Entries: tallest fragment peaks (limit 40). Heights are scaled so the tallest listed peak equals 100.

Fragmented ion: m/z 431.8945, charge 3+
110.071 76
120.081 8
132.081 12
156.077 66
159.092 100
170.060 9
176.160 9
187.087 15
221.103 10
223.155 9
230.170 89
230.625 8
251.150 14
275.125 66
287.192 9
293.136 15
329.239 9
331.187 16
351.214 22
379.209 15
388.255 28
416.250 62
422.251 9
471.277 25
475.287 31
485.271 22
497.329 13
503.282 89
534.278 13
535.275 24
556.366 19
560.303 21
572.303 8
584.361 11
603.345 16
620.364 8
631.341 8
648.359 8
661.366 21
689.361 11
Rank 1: (+229.16)-WSWAGALHH
Match confidence: 0.99
Mods: a TMT 6/10/11-plex tag on the N-terminus; Chemical formula: C59[13C]4H85N16[15N]O13; Calculated monoisotopic mass: 1292.6617 Da; Share of listed intensity explained: 71%; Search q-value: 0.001; Peptide ends: one end was not made by the enzyme; Residues the ladder does not order: G5-L7
Peak annotations: 156.077 (y1), 293.136 (y2), 534.278 (y5), 416.250 (b1), 503.282 (b2), 689.361 (b3), 275.125 (y2-H2O), 485.271 (b2-H2O), 388.255 (a1), 475.287 (a2), 661.366 (a3), 223.155 (int LH-CO), 251.150 (int LH), 379.209 (int GALH), 110.071 (imm H), 159.092 (imm W), 230.170 (intact tag)

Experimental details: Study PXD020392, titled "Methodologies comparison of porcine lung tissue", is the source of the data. Sample species: Sus scrofa domesticus. Recorded for this sample: material: lung tissue; tmt mix: control and hydrogen sulfide inhalation lung samples; fraction: fraction 4. enzyme=trypsin. Spectra were acquired by HCD fragmentation; the instrument was Orbitrap Fusion Lumos.